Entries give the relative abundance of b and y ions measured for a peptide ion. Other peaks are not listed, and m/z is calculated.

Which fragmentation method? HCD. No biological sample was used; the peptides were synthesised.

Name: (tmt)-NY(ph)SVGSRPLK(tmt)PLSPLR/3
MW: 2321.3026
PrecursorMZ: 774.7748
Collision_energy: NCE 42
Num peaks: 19
175.119 100 y1
288.203 2 y2
344.213 22 b1
385.256 18 y3
472.288 9 y4
520.345 6 y7(2+)
537.253 10 b7(2+)
587.243 9 b2
625.413 13 y9(2+)
674.275 10 b3
682.425 34 y6
746.980 4 y11(2+)
773.343 10 b4
830.365 5 b5
868.541 6 y14(2+)
917.397 4 b6
1039.682 5 y7
1074.603 9 b15(2+)
1249.819 26 y9

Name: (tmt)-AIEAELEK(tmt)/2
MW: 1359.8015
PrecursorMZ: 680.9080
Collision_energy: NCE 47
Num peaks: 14
301.207 100 b1
376.276 34 y1
414.291 33 b2
505.318 13 y2
543.334 45 b3
614.371 19 b4
618.402 10 y3
743.414 21 b5
747.445 4 y4
818.482 5 y5
856.498 3 b6
947.525 2 y6
985.540 1 b7
1060.609 1 y7

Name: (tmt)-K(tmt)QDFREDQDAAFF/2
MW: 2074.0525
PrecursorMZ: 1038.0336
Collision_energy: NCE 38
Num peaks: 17
166.086 5 y1
313.155 9 y2
587.428 23 b1
631.867 9 b6(2+)
689.380 75 b7(2+)
715.487 10 b2
753.409 9 b8(2+)
810.923 100 b9(2+)
830.514 96 b3
846.441 26 b10(2+)
881.960 18 b11(2+)
955.494 6 b12(2+)
977.582 2 b4
1098.485 11 y9
1245.553 41 y10
1377.753 4 b7
1488.639 2 y12

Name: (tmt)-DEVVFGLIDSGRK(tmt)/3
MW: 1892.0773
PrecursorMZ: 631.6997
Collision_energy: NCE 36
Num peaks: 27
295.203 2 y3(2+)
338.719 100 y4(2+)
345.197 13 b1
376.276 20 y1
396.232 4 y5(2+)
452.774 2 y6(2+)
474.240 18 b2
509.316 2 y7(2+)
537.827 5 y8(2+)
573.308 21 b3
611.361 10 y9(2+)
660.896 9 y10(2+)
672.377 26 b4
676.430 7 y4
710.430 9 y11(2+)
759.412 3 b12(2+)
774.951 11 y12(2+)
791.457 6 y5
819.445 7 b5
876.466 18 b6
904.541 3 y6
989.551 8 b7
1074.647 3 y8
1102.635 1 b8
1217.661 6 b9
1221.715 4 y9
1320.784 1 y10

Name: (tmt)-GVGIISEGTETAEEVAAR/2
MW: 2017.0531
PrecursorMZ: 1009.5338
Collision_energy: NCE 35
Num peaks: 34
175.119 47 y1
246.156 7 y2
287.192 47 b1
317.193 13 y3
386.260 46 b2
416.262 37 y4
443.282 83 b3
545.304 34 y5
556.366 100 b4
669.450 64 b5
674.347 6 y6
745.384 11 y7
756.482 25 b6
846.432 32 y8
885.524 34 b7
942.546 13 b8
975.474 8 y9
1043.593 12 b9
1076.522 8 y10
1133.543 57 y11
1172.636 20 b10
1262.586 20 y12
1273.684 12 b11
1344.721 8 b12
1349.618 76 y13
1462.702 57 y14
1473.763 11 b13
1575.786 13 y15
1602.806 16 b14
1632.807 43 y16
1701.874 5 b15
1731.876 10 y17
1772.911 4 b16
1843.949 13 b17

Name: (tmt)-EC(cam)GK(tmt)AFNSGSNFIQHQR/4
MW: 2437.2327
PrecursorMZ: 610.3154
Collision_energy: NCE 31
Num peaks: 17
175.119 38 y1
303.178 25 y2
440.236 38 y3
467.265 25 b4(2+)
502.784 25 b5(2+)
568.295 88 y4
576.318 38 b6(2+)
633.339 38 b7(2+)
676.855 12 b8(2+)
681.379 50 y5
705.366 25 b9(2+)
748.882 38 b10(2+)
805.904 100 b11(2+)
828.448 25 y6
879.438 50 b12(2+)
935.980 12 b13(2+)
1000.009 12 b14(2+)

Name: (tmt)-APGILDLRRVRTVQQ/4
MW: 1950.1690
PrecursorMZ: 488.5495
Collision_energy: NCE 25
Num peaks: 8
147.076 6 y1
301.207 2 b1
385.907 100 y9(3+)
455.282 6 b3
550.997 2 y14(3+)
568.366 4 b4
602.374 6 b14(3+)
796.477 11 b6

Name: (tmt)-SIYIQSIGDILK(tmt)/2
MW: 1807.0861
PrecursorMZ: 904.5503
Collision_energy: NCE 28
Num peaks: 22
317.202 34 b1
376.276 91 y1
430.286 71 b2
489.360 43 y2
593.350 60 b3
602.444 100 y3
706.434 70 b4
717.471 13 y4
774.492 73 y5
834.492 48 b5
887.576 20 y6
921.524 24 b6
974.608 32 y7
1034.608 21 b7
1091.630 6 b8
1102.667 27 y8
1206.657 35 b9
1215.751 16 y9
1319.741 10 b10
1378.814 14 y10
1432.825 9 b11
1491.898 4 y11

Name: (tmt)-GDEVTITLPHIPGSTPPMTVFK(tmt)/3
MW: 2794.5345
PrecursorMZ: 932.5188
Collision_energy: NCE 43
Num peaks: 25
287.192 4 b1
376.276 36 y1
402.219 32 b2
476.280 2 y6(2+)
523.344 52 y2
524.807 10 y7(2+)
531.261 51 b3
622.413 17 y3
630.330 75 b4
646.856 4 b10(2+)
647.357 5 y10(2+)
723.460 21 y4
731.377 100 b5
844.461 46 b6
854.501 7 y5
874.475 1 b15(2+)
945.509 58 b7
951.553 15 y6
1048.606 29 y7
1058.593 24 b8
1149.654 2 y8
1236.686 2 y9
1292.705 1 b10
1293.707 2 y10
1390.760 6 y11